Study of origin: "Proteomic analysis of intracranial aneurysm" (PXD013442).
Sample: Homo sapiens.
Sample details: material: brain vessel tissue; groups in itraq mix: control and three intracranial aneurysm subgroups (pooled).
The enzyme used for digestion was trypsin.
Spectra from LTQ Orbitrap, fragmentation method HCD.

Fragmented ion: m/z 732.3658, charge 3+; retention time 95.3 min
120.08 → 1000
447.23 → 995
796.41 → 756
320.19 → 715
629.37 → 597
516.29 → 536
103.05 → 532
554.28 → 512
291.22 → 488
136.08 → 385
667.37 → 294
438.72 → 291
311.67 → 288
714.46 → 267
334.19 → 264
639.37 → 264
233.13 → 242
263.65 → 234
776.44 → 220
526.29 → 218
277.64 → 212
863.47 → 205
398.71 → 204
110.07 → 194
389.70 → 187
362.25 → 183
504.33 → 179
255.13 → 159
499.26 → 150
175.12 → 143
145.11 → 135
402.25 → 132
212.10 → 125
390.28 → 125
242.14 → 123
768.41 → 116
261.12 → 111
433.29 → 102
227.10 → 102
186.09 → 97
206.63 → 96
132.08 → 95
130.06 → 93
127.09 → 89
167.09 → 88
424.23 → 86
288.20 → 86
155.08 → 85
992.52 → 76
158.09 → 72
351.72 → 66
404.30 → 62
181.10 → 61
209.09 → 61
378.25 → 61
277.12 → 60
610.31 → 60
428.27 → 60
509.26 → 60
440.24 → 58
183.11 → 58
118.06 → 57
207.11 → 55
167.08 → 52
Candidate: [iTRAQ4plex]-TH[Carbamidomethyl]NLEPYFESFINNLR
Est. probability: 75%
Measured neutral mass: 2194.076 Da
Peaks accounted for: H immonium = 110.07; F immonium = 120.08; Y immonium = 136.08; intact tag = 145.11; y1-NH3+ = 158.09; y1+ = 175.12; internal-EP-H2O = 209.09; internal-EP = 227.10; internal-PY-CO = 233.13; internal-PY = 261.12; internal-FE = 277.12; b3++ = 277.64; y2+ = 288.20; b4++ = 334.19; b5-H2O++ = 389.70; b5++ = 398.71; y3+ = 402.25; b6-NH3++ = 438.72; b2+ = 440.24; b6++ = 447.23; y4-NH3+ = 499.26; y4+ = 516.29; a3+ = 526.29; b3+ = 554.28; y5+ = 629.37; a4+ = 639.37; b4+ = 667.37; a5+ = 768.41; y6+ = 776.44; b5+ = 796.41; y7+ = 863.47; y8+ = 992.52